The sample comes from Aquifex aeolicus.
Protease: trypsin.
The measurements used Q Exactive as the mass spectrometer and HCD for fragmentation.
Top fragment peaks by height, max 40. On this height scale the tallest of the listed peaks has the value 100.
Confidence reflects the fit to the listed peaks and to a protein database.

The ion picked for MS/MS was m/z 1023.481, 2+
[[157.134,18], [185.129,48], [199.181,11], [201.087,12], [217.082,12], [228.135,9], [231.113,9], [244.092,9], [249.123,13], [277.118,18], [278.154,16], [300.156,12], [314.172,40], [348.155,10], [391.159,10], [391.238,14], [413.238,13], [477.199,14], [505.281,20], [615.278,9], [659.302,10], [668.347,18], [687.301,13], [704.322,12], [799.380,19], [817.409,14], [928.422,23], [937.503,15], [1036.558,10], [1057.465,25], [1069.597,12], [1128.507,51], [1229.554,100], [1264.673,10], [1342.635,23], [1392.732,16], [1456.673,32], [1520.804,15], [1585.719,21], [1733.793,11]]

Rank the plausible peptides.
IAEFENLTAEEMYNLMK
Conf.: 99%
Could also be: none

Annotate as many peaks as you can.
157.134	a(2)
185.129	b(2)
201.087	int(AE)
228.135	int(NL)
244.092	int(EN)
249.123	int(EF-CO)
277.118	int(EF)
278.154	y(2)
314.172	b(3)
348.155	int(AEF)
391.159	int(FEN)
391.238	y(3)
477.199	int(AEFE)
505.281	y(4)
615.278	y(10)(2+)
668.347	y(5)
687.301	b(6)-NH3
704.322	b(6)
799.380	y(6)
817.409	b(7)
928.422	y(7)
1057.465	y(8)
1128.507	y(9)
1229.554	y(10)
1342.635	y(11)
1456.673	y(12)
1585.719	y(13)

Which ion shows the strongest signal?
m/z 1229.554: y(10), the last 10 residues (TAEEMYNLMK), charge 1+.

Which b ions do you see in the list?
b2, b3, b6 and b7.